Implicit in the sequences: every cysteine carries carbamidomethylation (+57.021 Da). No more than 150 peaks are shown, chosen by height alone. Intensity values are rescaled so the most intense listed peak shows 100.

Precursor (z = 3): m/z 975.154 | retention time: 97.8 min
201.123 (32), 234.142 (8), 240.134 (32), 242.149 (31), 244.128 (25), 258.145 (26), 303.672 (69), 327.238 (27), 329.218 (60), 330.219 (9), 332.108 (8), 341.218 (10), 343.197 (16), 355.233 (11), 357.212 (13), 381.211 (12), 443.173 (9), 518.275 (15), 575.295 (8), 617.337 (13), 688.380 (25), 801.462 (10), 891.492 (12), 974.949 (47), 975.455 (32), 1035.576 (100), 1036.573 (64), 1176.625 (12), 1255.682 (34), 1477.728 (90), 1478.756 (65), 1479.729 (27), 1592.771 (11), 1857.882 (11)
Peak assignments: 234.142 y2 +SK | 381.211 y3 +F | 518.275 y4 +H | 617.337 y5 +V | 688.380 y6 +A | 801.462 y7 +L | 1035.576 y9 +PH | 1477.728 y13 | 1592.771 y14 +D | 201.123 b2 +LS | 258.145 b3 +G | 357.212 b4 +V | 240.134 b3-H2O | 329.218 a4 | 244.128 int SGV | 332.108 int DTD | 343.197 int SGVV | 330.219 a4 13C | 1036.573 y9 13C
Ranked matches:
#1 LSGVVNGIDTDLFDPETDPHLAVHFSK - 90%
Mods: none
Intensity explained: 58%
Bonds covered: 12 of 26
Protein match: Glycogen synthase (glgA, Q8CWX0)
Location: 242-268
Precursor neutral mass: 2922.440 Da
Residues the ladder does not order: L1-S2, V5-F13, P15-D18, P19-H20, S26-K27

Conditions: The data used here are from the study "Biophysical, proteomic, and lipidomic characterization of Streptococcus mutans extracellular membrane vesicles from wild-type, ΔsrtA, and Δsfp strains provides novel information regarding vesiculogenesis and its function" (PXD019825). The biological material was derived from Streptococcus mutans serotype C. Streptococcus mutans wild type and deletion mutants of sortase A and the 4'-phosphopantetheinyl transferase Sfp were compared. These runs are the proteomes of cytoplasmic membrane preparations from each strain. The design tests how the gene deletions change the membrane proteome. Sample conditions: material: cytoplasmic membrane; medium: Terleckyj defined medium; genotype: wild type. Protease used: trypsin. Instrument used: Q Exactive HF.